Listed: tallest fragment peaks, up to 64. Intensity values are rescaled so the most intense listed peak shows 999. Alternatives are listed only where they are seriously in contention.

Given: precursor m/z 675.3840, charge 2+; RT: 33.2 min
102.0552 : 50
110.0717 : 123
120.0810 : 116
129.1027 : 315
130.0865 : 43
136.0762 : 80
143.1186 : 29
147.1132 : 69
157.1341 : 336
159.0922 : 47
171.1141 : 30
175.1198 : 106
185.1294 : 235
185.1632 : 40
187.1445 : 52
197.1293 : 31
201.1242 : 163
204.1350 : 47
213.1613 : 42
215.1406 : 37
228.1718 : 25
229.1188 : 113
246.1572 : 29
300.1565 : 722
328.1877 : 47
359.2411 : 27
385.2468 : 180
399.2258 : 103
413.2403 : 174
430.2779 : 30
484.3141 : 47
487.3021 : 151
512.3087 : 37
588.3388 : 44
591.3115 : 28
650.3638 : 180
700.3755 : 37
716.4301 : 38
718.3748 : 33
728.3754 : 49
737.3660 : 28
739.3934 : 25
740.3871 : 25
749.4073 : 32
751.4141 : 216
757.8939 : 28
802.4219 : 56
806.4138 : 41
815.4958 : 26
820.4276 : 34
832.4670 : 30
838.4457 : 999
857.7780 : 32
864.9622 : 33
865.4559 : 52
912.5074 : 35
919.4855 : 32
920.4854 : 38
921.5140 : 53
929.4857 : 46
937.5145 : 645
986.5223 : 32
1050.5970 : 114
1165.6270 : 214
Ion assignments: 136.0762 is Y immonium, 157.1341 is a2, 175.1198 is y1, 185.1294 is b2, 201.1242 is int. LD-CO, 213.1613 is int. IV, 229.1188 is int. LD, 246.1572 is y2, 300.1565 is b3, 328.1877 is int. DIV, 359.2411 is y3, 385.2468 is a4, 413.2403 is b4, 430.2779 is y4, 484.3141 is a5, 487.3021 is y5, 512.3087 is b5, 650.3638 is y6, 751.4141 is y7, 820.4276 is y8-H2O, 838.4457 is y8, 920.4854 is b9, 937.5145 is y9, 1050.5970 is y10, 1165.6270 is y11
Call: ALDIVSTYGALAR
How sure: very likely, 90%
Theoretical neutral mass: 1348.7351 Da; Intensity explained: 71%; Bond coverage: 11 of 12; Protein's organism: Nitratidesulfovibrio vulgaris; Observed mass: 1348.753 Da; Order not fixed by the main ion series: A1-L2

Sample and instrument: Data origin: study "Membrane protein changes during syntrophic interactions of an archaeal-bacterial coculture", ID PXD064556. The study covers Nitratidesulfovibrio vulgaris str. Hildenborough and Methanococcus maripaludis S2. Conditions of this sample: material: whole cells; medium: CCMA medium, anaerobic, 37 °C; time: stationary phase. Digest: trypsin. Instrument and fragmentation method: Orbitrap Exploris 480, HCD.